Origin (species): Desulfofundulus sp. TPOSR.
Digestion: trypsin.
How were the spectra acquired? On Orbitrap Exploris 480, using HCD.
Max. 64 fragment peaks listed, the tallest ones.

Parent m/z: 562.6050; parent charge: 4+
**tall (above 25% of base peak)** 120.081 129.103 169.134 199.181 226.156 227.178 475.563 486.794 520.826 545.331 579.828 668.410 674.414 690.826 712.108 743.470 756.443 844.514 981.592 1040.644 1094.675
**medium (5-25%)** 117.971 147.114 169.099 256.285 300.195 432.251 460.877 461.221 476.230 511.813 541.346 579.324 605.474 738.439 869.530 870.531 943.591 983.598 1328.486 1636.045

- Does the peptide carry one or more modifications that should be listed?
  No, there is none to report.

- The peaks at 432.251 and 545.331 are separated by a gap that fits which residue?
  gap=113.080; residue=leucine or isoleucine (L/I); residue mass=113.084

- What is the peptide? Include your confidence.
  LLEFLRPLPKPVTVVLDAVK
Match confidence: 0.99

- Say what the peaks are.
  [(147.114, "y1"), (432.251, "y4"), (545.331, "y5"), (743.470, "y7"), (844.514, "y8"), (943.591, "y9"), (1040.644, "y10"), (520.826, "y10++"), (674.414, "y18+++"), (712.108, "y19+++"), (227.178, "b2"), (869.530, "b7"), (129.103, "y1-H2O"), (300.195, "y3-NH3"), (511.813, "y10-H2O++"), (199.181, "a2"), (226.156, "internal PK"), (120.081, "imm. F")]

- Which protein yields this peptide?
  Nuclease SbcCD subunit C (GFC01_08195, A0A6N7IQG0, Desulfofundulus thermobenzoicus), residues 165 to 184.

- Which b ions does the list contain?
  b2 and b7.